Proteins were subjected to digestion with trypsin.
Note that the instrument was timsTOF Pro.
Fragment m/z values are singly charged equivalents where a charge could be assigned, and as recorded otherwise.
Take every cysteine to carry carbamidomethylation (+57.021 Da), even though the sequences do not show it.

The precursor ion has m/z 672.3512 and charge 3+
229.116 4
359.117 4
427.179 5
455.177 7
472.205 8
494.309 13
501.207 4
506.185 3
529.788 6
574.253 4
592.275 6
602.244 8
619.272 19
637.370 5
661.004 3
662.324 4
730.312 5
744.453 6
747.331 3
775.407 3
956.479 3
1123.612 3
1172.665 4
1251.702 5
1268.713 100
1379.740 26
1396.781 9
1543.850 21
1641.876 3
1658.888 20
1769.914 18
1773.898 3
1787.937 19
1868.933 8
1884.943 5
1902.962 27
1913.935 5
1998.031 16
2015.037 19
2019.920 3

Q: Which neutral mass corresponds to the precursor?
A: 2014.032 Da, from (m/z − 1.00728) × 3.

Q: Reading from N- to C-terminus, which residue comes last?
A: Lysine, i.e. K.

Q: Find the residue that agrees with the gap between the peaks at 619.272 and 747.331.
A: Observed difference: 128.059. Matching residue: glutamine (Q). Residue mass: 128.059.

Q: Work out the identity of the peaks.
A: 494.309 [y4]; 744.453 [y6]; 529.788 [y9^2]; 1268.713 [y11]; 1396.781 [y12]; 1543.850 [y13]; 229.116 [b2]; 472.205 [b4]; 619.272 [b5]; 747.331 [b6]; 1868.933 [b16]; 1251.702 [y11-NH3]; 1379.740 [y12-NH3]; 1769.914 [y15-NH3]; 1884.943 [y16-NH3]; 455.177 [b4-NH3]; 602.244 [b5-NH3]; 730.312 [b6-NH3]; 2015.037 [precursor]; 506.185 [DENF internal]; 662.324 [PIAQDH internal]

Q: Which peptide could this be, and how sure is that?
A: LDENFQPIAQDHLPLHK
P(correct): 0.99

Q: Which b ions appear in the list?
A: b2, b4, b5, b6 and b16.

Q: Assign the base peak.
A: The peak at m/z 1268.713 is assigned to y11, which represents the last 11 residues (PIAQDHLPLHK), charge 1+.

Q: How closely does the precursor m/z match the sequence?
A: The expected m/z is 672.3497, making the error +2.3 ppm.